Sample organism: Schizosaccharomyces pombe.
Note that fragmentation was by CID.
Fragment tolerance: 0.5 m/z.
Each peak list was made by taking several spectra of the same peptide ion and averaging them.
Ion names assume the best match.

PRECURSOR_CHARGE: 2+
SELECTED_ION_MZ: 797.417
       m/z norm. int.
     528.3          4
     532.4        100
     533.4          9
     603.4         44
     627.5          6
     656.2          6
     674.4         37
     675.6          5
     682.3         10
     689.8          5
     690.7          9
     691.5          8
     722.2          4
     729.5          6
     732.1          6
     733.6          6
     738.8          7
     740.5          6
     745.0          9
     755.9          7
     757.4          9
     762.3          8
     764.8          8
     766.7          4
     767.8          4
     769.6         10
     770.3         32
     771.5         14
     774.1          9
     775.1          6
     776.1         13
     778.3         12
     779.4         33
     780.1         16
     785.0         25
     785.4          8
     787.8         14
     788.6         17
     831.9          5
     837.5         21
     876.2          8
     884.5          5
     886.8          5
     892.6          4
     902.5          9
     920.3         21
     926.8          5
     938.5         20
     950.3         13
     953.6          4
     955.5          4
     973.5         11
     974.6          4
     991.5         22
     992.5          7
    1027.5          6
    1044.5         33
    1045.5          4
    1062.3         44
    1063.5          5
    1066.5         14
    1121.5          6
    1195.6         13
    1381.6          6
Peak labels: y4 = 532.4, y5 = 603.4, y6 = 674.4, y7 = 837.5, y8 = 938.5, y9 = 1066.5, y10 = 1195.6, y12 = 1381.6, b5 = 528.3, b7 = 757.4, b8 = 920.3, b9 = 991.5, y12-H2O++ = 682.3, b8-H2O = 902.5, b9-H2O = 973.5, b10-H2O = 1044.5, prec-H2O++ = 788.6, y4 M+1 = 533.4, y6 M+1 = 675.6, b9-H2O M+1 = 974.6, b9 M+1 = 992.5
Call: VIGEEQTYAAPFLR, 99%
Theoretical neutral mass: 1592.8199 Da | Source protein: GPI ethanolamine phosphate transferase 1 (its8, Q8WZK2) | Protein positions: 67-80 | Species: Schizosaccharomyces pombe | Residues whose order the peaks leave open: V1-I2, G3-E4, P11-R14